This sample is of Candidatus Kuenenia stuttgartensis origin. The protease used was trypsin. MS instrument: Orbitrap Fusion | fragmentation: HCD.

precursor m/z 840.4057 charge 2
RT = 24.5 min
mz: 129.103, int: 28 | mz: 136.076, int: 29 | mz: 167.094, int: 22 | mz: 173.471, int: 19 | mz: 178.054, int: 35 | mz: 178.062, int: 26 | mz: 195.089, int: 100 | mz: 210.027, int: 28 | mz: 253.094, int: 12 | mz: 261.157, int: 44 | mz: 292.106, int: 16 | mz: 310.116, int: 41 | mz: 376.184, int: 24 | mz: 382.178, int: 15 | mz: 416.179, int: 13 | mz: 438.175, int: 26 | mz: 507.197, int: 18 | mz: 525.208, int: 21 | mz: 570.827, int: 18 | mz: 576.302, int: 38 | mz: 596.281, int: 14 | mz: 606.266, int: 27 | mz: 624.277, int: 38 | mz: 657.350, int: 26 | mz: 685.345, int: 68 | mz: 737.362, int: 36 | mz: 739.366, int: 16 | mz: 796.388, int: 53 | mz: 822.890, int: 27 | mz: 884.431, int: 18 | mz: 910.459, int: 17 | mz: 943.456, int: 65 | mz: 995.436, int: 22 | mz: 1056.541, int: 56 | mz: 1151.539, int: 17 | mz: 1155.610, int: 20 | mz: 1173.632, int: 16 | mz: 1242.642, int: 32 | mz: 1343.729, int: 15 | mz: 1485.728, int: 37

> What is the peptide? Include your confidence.
GHDQSVIFGYSLDNK, 99%

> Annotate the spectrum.
129.103	y1-18
136.076	Imm-Y
167.094	a2
195.089	b2
253.094	HD internal
261.157	y2
292.106	b3-18
310.116	b3
376.184	y3
438.175	b4
507.197	b5-18
525.208	b5
576.302	y5
596.281	b11^2+
606.266	b6-18
624.277	b6
737.362	b7
739.366	y6
796.388	y7
884.431	b8
943.456	y8
1056.541	y9
1155.610	y10
1242.642	y11
1485.728	y13

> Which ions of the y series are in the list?
y2, y3, y5, y6, y7, y8, y9, y10, y11 and y13.

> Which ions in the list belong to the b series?
b2, b3, b4, b5, b6, b7, b8 and b11.